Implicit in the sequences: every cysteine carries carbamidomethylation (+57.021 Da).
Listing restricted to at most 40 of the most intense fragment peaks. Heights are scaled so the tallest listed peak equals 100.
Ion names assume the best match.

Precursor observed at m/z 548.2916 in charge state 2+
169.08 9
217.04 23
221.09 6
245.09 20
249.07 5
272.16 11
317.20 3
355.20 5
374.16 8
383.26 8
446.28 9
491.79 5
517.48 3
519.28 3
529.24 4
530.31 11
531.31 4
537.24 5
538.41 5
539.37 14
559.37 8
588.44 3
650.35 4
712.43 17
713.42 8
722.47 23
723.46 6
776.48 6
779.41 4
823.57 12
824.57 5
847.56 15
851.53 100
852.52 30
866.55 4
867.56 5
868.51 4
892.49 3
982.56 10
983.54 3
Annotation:
m/z 317.20: y3
m/z 446.28: y4
m/z 559.37: y5
m/z 722.47: y6
m/z 851.53: y7
m/z 982.56: y8
m/z 491.79: y8 2+
m/z 245.09: b2
m/z 374.16: b3
m/z 537.24: b4
m/z 650.35: b5
m/z 779.41: b6
m/z 892.49: b7
m/z 519.28: b4-H2O
m/z 217.04: a2
m/z 539.37: precursor-H2O 2+
m/z 723.46: y6 isotope
m/z 852.52: y7 isotope
m/z 983.54: y8 isotope
Proposed peptide: IMEYIEIGK
Estimated confidence: 0.99
Runners-up: none
Mass error: +0.4 ppm | Backbone bonds with an ion: 7 of 8 | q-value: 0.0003 | From protein: 1-pyrroline-5-carboxylate dehydrogenase (rocA, A0A7V9ZA40) | Position in protein: 371-379 | Species: Thermaerobacillus caldiproteolyticus | Neutral mass: 1094.569 Da | Order not shown by the fragments: G8-K9

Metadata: Species sampled: Thermaerobacillus caldiproteolyticus. Experimental condition: strain: 1A02591; material: culture supernatant (secretome); medium: casein medium (0.3% casein, 0.2% yeast extract, artificial seawater, pH 7.5); time: 12 h growth at 55°C; extract: TCA/acetone precipitated proteins, trypsin digest; genome: JAEILW000000000. The sample was digested using trypsin. Fragment spectra were generated by CID and measured on LTQ Orbitrap Elite. Fragments were measured at unit resolution, so match them within 0.5 m/z.